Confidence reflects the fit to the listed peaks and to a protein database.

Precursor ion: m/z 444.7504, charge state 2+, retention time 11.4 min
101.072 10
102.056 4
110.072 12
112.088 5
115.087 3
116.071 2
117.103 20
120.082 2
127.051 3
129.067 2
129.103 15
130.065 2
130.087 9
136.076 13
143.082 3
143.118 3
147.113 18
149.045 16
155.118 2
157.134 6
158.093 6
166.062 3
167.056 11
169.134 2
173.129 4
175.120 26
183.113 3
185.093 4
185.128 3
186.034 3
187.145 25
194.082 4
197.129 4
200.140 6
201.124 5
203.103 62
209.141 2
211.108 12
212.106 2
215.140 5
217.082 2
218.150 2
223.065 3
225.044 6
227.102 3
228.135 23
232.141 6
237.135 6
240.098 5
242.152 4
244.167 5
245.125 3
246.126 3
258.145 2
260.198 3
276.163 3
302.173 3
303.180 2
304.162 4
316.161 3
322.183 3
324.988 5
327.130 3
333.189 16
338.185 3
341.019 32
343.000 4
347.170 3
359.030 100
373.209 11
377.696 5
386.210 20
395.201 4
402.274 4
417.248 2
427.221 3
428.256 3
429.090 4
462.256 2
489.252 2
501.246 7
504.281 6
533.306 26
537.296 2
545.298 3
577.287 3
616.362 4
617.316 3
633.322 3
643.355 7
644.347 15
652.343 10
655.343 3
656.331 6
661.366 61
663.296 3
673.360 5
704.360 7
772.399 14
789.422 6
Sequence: VQQSLGTR - 0.99
PTMs: none | Elemental formula: C36H65N13O13 | Mass error: +4.2 ppm | Intensity explained: 29% | Backbone bonds with an ion: 5 of 7 | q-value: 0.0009 | Source protein: eIF5-mimic protein 1 (BZW2, Q9Y6E2) | Neutral mass: 887.486 Da
Labelled peaks:
661.366,y6
175.120,y1
533.306,y5
228.135,b2
386.210,y7-H2O^2
333.189,y3
772.399,y7-NH3
211.108,b2-NH3
101.072,immonium Q
643.355,y6-H2O
789.422,y7
200.140,a2
158.093,y1-NH3
112.088,immonium R-NH3
338.185,b3-H2O
316.161,y3-NH3
322.183,y6-H2O^2
258.145,internal-SLG

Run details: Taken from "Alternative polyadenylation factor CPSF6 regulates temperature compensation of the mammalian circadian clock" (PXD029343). Organism of origin: Homo sapiens. Sample conditions: strain: U-2 OS; material: cells. The protease here was trypsin. Instrument and fragmentation method: Q Exactive HF, HCD.